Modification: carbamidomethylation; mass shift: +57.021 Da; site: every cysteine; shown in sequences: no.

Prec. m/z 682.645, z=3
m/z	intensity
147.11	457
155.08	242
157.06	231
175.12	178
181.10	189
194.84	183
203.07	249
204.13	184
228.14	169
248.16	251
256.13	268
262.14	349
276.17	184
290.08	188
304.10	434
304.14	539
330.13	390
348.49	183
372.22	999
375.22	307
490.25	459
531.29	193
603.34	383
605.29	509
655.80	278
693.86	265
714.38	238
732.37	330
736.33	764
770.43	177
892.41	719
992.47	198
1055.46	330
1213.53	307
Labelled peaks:
147.11,y1
262.14,y2
375.22,y3
490.25,y4
603.34,y5
732.37,y6
892.41,y7
1055.46,y8
1213.53,y10
655.80,y11^2
276.17,b2
605.29,b5
736.33,b6
714.38,y6-H2O
155.08,internal PG
256.13,internal PGT
290.08,internal CE
330.13,internal DDV
ID: FKDDVMPGTYCEIDLDK (99%)
Mods: only the fixed ones
Theoretical neutral mass: 2044.9122 Da
Intensity explained: 59%
Cleavages seen: 12 of 16
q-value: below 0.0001
Protein: Transmembrane 9 superfamily member (TM9SF3, E1BMF1)
Location: 96-112
Species: Bos taurus

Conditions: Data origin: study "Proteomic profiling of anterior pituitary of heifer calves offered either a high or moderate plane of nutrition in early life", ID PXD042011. The sample derives from Bos taurus. Sample conditions: material: anterior pituitary; time: 21 weeks of age. The digesting enzyme was trypsin. Instrument = Q Exactive HF; fragmentation = HCD.